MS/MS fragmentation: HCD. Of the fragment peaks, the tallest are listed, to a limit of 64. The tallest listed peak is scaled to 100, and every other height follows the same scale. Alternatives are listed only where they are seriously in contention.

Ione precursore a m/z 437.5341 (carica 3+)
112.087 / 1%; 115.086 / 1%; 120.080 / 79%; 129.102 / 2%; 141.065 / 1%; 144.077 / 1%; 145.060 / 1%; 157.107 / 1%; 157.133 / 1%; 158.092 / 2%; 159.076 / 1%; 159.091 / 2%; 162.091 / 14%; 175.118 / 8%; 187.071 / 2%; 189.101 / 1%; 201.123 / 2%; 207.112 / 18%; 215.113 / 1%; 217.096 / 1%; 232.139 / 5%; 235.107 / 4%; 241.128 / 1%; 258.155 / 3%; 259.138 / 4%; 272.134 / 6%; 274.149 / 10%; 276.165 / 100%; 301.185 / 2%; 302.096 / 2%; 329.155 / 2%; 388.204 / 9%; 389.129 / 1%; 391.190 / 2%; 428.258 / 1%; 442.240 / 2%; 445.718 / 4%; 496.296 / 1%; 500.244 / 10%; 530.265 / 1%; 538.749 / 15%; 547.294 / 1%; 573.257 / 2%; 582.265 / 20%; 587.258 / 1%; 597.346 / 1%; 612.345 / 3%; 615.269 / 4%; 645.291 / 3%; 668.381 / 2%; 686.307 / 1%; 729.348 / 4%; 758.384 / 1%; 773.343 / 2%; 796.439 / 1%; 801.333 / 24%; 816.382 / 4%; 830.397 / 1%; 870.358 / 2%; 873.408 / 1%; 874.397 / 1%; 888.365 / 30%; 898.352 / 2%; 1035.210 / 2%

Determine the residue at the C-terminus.
Arginine, i.e. R.

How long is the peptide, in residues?
Residues: 11.

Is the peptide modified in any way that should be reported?
No, there is none to report.

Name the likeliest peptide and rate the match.
FSGEDLDRDTR
Confidence: 0.99

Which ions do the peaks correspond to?
mz,ion
175.118,y1
276.165,y2
391.190,y3
547.294,y4
274.149,y4²⁺
388.204,y6²⁺
445.718,y7²⁺
538.749,y9²⁺
582.265,y10²⁺
235.107,b2
157.107,y1-H2O
158.092,y1-NH3
258.155,y2-H2O
259.138,y2-NH3
530.265,y4-NH3
645.291,y5-NH3
873.408,y7-NH3
573.257,y10-H2O²⁺
217.096,b2-H2O
207.112,a2
145.060,internal-SG
159.076,internal-GE-CO
187.071,internal-GE
272.134,internal-DR
302.096,internal-GED
389.129,internal-SGED
500.244,internal-DLDR
112.087,Imm-R-NH3
120.080,Imm-F

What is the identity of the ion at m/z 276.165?
The peak at m/z 276.165 comes from y2, that is, the last 2 residues (TR), charge 1+.

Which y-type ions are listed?
y1, y2, y3, y4, y6, y7, y9 and y10.